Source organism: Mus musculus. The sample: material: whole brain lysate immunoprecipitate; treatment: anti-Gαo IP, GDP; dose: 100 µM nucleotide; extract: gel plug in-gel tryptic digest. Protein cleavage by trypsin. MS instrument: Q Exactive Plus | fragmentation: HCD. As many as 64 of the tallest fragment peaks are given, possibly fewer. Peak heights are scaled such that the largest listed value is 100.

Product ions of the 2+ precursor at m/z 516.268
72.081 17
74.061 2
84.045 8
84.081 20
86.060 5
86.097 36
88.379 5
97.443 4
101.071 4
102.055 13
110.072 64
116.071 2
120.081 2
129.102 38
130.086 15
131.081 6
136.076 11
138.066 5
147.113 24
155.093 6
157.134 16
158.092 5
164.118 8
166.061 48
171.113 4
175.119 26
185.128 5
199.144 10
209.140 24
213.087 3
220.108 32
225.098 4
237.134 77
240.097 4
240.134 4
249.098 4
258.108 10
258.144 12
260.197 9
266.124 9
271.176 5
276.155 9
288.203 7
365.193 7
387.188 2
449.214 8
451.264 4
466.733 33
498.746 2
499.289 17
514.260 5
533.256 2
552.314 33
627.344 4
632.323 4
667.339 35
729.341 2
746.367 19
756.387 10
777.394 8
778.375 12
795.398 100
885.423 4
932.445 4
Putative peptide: VHQDTYIR (prob. 0.99)
Explained intensity: 56%
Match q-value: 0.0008
Neutral mass: 1030.521 Da
Fragment annotation:
immonium V	72.081
immonium T	74.061
immonium Q-NH3	84.045
immonium L/I	86.097
immonium Q	101.071
immonium H	110.072
immonium Y	136.076
y1-NH3	158.092
y1	175.119
a2	209.140
b2	237.134
int HQ	266.124
y2-NH3	271.176
y2	288.203
b3	365.193
y3	451.264
y7++	466.733
y4	552.314
y5	667.339
y6-H2O	777.394
y6-NH3	778.375
y6	795.398